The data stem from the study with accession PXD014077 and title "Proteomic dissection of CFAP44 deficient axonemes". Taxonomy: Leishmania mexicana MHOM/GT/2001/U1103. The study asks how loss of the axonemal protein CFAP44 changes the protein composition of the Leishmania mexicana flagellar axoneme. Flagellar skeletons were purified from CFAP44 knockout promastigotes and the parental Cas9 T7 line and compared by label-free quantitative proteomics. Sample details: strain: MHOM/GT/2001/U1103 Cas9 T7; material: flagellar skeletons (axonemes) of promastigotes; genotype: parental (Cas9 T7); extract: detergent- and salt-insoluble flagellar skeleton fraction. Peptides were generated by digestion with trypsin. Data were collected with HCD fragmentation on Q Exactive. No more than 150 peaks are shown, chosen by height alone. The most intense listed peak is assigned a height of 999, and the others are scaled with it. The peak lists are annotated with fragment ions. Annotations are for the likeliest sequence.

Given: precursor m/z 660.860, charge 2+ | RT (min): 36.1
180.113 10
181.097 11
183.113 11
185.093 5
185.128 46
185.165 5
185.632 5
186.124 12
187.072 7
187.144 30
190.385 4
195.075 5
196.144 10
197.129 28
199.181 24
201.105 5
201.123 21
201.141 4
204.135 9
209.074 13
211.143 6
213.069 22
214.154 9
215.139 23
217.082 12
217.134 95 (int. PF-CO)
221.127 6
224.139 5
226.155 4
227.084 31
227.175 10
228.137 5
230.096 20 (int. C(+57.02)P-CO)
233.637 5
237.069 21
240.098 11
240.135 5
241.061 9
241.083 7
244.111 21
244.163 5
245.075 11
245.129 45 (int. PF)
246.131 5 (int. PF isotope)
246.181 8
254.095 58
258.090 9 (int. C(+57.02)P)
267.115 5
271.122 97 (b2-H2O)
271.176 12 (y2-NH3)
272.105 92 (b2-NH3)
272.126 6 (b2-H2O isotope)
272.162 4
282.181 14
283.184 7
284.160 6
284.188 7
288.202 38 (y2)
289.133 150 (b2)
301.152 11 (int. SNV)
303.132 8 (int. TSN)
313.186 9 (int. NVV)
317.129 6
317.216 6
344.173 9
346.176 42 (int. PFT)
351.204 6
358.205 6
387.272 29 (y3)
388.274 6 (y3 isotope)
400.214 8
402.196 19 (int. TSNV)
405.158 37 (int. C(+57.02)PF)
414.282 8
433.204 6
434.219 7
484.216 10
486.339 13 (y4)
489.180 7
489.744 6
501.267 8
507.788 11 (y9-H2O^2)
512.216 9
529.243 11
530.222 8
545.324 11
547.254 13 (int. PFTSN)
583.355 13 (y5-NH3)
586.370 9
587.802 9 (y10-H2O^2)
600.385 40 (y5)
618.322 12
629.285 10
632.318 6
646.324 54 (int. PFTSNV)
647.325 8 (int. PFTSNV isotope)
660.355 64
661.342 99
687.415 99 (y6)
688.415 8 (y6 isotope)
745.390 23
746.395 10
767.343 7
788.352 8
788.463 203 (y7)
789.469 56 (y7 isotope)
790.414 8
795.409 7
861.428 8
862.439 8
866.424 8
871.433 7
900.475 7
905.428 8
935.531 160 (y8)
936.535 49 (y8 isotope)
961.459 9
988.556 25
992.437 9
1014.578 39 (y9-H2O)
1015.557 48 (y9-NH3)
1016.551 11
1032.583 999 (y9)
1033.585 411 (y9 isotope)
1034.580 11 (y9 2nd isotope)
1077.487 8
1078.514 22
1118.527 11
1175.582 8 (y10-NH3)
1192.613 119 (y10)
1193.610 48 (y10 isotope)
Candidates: {"KC(+57.02)PFTSNVVIR": "99%"}
Calculated mass: 1319.7020 Da; Cleavages seen: 9 of 10; Protein match: Putative 40S ribosomal protein S11 (LMXM_20_1650, E9AUU6); Protein's organism: Leishmania mexicana; Residues whose order the peaks leave open: I10-R11